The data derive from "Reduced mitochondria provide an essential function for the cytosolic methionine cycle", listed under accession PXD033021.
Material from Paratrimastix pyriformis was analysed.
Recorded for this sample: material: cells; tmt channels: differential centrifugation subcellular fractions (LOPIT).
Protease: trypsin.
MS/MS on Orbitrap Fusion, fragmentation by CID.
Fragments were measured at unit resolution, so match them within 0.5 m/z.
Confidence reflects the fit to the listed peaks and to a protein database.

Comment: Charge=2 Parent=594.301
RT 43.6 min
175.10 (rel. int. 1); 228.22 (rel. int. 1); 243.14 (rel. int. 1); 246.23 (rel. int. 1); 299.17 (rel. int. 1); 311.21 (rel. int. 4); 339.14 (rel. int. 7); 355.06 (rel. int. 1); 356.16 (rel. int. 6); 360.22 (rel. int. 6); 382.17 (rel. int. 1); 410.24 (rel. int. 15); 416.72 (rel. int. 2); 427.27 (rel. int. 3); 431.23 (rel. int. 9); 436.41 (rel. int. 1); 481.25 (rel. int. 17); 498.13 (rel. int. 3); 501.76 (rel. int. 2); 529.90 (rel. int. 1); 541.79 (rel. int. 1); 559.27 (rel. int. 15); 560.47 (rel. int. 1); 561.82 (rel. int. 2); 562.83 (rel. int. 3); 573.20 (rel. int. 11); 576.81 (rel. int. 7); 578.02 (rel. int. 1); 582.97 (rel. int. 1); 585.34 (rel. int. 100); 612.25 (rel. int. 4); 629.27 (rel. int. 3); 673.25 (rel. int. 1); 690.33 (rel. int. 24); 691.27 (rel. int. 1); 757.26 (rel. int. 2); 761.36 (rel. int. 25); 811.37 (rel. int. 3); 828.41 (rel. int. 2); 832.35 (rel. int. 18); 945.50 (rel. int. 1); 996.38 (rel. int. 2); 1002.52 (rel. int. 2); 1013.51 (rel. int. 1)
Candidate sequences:
1. QGGLAAMQANAR: near certain, 99%
Mods: none | Formula: C47H82N18O16S | Monoisotopic mass: 1186.5877 Da | Matched intensity: 84% | Backbone bonds with an ion: 7 of 11 | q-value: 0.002 | Protein: Phosphoserine aminotransferase (PAPYR_1542, A0ABQ8URU9) | Taxon: Paratrimastix pyriformis | Precursor neutral mass: 1186.587 Da | Order not fixed by the main ion series: Q1-L4, N10-A11
Labelled peaks:
mz,ion
585.34,precursor-H2O^2
761.36,y7
690.33,y6
832.35,y8
481.25,b6-NH3
559.27,y5
410.24,b5-NH3
431.23,y4
339.14,b4-NH3
356.16,b4
360.22,y3
612.25,b7-NH3
811.37,b9-NH3
629.27,b7
498.13,b6
427.27,b5
416.72,y8^2
828.41,b9
1013.51,b11
691.27,y6 isotope
175.10,y1